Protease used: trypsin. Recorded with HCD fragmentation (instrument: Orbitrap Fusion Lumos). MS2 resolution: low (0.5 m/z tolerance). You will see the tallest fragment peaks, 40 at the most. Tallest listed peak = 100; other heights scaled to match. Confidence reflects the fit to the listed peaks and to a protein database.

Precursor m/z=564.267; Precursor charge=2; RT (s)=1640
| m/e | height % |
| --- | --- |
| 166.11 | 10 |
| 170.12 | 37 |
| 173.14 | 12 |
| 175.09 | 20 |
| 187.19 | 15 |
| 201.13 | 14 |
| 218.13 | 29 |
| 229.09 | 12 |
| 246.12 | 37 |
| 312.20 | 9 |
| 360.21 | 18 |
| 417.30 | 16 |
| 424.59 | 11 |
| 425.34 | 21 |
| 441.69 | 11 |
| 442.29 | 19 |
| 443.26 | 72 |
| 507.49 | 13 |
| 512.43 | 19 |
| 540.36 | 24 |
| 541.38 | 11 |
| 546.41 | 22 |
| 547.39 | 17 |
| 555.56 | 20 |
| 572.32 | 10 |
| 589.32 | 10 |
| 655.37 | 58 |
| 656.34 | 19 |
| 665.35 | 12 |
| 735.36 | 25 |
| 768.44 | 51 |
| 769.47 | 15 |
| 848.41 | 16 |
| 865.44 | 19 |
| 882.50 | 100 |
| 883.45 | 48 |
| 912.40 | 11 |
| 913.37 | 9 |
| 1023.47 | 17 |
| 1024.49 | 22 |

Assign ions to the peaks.
y1 at 175.09, y2 at 312.20, y3 at 425.34, y4 at 540.36, y5 at 655.37, y6 at 768.44, y7 at 882.50, y7^2 at 441.69, y8^2 at 507.49, b2 at 246.12, b3 at 360.21, y7-NH3 at 865.44, b2-NH3 at 229.09, a2 at 218.13, prec-H2O^2 at 555.56, y4+i at 541.38, y5+i at 656.34, y6+i at 769.47, y7+i at 883.45

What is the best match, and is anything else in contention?
NMNIDDLHR 99%

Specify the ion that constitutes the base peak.
That peak, m/z 882.50, is y7: the last 7 residues (NIDDLHR), charge 1+.

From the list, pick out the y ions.
y1, y2, y3, y4, y5, y6, y7 and y8.

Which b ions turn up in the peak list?
b2 and b3.